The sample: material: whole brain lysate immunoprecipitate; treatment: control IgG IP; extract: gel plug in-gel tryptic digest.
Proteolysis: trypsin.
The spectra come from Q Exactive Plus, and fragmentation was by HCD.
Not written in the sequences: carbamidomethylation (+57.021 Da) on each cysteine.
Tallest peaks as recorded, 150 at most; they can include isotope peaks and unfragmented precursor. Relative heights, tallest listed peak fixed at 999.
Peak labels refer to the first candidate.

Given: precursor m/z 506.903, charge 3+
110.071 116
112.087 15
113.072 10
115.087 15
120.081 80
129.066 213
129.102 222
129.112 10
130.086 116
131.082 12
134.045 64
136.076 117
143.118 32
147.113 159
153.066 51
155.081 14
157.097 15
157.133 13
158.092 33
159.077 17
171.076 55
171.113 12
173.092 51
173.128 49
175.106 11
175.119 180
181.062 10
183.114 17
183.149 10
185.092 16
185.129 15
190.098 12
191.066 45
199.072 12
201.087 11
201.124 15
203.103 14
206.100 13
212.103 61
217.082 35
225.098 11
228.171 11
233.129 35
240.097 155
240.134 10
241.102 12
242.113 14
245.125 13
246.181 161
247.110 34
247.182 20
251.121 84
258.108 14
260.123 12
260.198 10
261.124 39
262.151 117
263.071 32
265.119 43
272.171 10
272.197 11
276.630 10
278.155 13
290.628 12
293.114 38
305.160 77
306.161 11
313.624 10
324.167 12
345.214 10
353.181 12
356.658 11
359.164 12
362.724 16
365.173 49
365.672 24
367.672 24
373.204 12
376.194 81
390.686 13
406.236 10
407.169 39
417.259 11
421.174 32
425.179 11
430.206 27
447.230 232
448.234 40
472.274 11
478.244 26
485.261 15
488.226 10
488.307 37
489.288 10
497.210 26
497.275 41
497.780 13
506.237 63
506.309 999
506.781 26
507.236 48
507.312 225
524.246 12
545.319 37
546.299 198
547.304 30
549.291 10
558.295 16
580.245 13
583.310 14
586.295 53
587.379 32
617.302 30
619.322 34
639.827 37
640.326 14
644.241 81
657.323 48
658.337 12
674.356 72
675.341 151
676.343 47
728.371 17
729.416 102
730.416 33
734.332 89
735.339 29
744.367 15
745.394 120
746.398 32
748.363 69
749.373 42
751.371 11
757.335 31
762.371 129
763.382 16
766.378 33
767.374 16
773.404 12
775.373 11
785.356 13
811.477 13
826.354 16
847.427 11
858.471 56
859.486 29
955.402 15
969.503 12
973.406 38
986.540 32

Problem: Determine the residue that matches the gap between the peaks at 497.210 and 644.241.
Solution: The step is 147.031; methionine (M) with oxidation has residue mass 147.035 and matches it.

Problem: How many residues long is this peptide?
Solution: 14 residues in total.

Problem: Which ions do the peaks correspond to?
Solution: 447.230: y4 | 546.299: y5 | 175.119: y1 | 675.341: y6 | 762.371: y7 | 262.151: y2 | 110.071: immonium H | 376.194: y3 | 644.241: b6 | 657.323: y6-18 | 676.343: y6 13C | 448.234: y4 13C | 973.406: b9 | 158.092: y1-17 | 757.335: b7 | 547.304: y5 13C | 430.206: y4-17 | 497.210: b5 | 159.077: b2 | 826.354: b8-18 | 955.402: b9-18 | 112.087: immonium R-17 | 744.367: y7-18 | 580.245: b6-64 | 245.125: y2-17 | 131.082: a2 | 359.164: y3-17 | 313.624: b6-18^2+ | 129.112: immonium R

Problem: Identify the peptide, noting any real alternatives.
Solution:
- TGSHNM(ox)LSEVANSR - secure

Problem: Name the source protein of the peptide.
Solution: Protein phosphatase 1 regulatory subunit 12B (Ppp1r12b, Q8BG95), residues 444 to 457.

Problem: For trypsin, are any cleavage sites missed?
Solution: None present.